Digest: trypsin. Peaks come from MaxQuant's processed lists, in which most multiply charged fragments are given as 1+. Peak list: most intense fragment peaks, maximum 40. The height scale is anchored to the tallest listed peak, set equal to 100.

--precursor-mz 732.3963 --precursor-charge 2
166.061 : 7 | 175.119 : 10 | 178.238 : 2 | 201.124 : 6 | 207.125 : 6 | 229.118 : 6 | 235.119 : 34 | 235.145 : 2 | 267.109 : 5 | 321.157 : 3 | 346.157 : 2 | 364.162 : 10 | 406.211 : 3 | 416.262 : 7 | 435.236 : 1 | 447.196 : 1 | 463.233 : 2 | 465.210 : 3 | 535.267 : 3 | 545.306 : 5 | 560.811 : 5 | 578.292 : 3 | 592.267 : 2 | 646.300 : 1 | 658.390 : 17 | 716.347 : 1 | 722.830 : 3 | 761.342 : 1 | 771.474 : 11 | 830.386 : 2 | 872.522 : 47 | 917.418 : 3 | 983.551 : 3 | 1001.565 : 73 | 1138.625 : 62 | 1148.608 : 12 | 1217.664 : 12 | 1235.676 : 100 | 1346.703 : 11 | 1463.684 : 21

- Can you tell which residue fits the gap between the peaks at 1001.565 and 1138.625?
  Peak-to-peak difference 137.060; matches histidine (H), residue mass 137.059.

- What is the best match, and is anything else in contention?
  VEPHETIIEAAVR (high, 99%)

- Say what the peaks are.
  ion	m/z
y1	175.12
y4	416.26
y5	545.31
y6	658.39
y7	771.47
y8	872.52
y9	1001.57
y10	1138.63
y11	1235.68
b2	229.12
b4	463.23
y9-18	983.55
y10-18^2	560.81
y11-18	1217.66
y12-18	1346.70
a2	201.12
a4	435.24
int(PH-28)	207.13
int(PH)	235.12
int(HE)	267.11
int(EPH)	364.16
int(PHET)	465.21
int(PHETI)	578.29

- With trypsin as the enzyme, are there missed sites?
  None present.

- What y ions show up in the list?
  y1, y4, y5, y6, y7, y8, y9, y10 and y11.

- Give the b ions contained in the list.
  b2 and b4.

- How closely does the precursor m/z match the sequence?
  By calculation the m/z is 732.3963, which means an error of 0.0 ppm.